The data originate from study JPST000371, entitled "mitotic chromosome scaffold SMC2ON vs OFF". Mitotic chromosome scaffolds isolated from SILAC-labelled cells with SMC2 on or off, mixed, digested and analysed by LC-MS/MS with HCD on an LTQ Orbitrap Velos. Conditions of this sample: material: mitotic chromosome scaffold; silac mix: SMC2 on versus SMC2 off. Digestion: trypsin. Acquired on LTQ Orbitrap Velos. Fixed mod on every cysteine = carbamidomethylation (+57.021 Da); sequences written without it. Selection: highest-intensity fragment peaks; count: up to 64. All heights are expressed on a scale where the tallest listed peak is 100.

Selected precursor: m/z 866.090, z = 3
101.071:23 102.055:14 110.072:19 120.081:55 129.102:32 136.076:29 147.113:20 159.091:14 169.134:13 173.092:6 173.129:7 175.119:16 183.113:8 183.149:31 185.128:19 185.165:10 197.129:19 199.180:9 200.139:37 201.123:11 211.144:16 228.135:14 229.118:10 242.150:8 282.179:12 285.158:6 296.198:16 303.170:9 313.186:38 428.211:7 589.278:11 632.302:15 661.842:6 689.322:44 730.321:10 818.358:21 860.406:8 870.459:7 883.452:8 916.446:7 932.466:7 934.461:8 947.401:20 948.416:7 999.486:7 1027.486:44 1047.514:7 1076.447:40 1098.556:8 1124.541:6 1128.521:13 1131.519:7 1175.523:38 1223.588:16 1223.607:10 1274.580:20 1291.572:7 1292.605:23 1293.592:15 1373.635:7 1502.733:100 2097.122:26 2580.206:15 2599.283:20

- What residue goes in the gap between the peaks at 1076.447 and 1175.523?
  Observed 99.076, residue mass 99.068, matched to valine (V).

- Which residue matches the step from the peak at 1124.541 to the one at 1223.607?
  A difference of 99.066 is observed; it matches valine (V), residue mass 99.068.

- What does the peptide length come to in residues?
  23 residues in total.

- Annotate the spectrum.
  185.128	y1
313.186	y2
428.211	y3
632.302	y5
689.322	y6
818.358	y7
947.401	y8
1076.447	y9
1175.523	y10
1274.580	y11
1373.635	y12
242.150	b2
730.321	b6
1027.486	b9
1124.541	b10
1223.607	b11
999.486	a9
860.406	prec-NH3+++
296.198	internal PVV
101.071	Imm-Q
102.055	Imm-E
120.081	Imm-F

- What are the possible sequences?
  LQEAQCPSLPVVVVEEEGGFDQR(+10.01)
Posterior probability: 99%

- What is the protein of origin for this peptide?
  UTP14A small subunit processome component (UTP14A, A0A8V0YPS6), residues 582 to 604.

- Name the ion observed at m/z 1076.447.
  m/z 1076.447, ion y9, the last 9 residues (EEEGGFDQR), charge 1+.

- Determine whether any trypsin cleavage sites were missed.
  No missed sites.

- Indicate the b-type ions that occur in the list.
  b2, b6, b9, b10 and b11.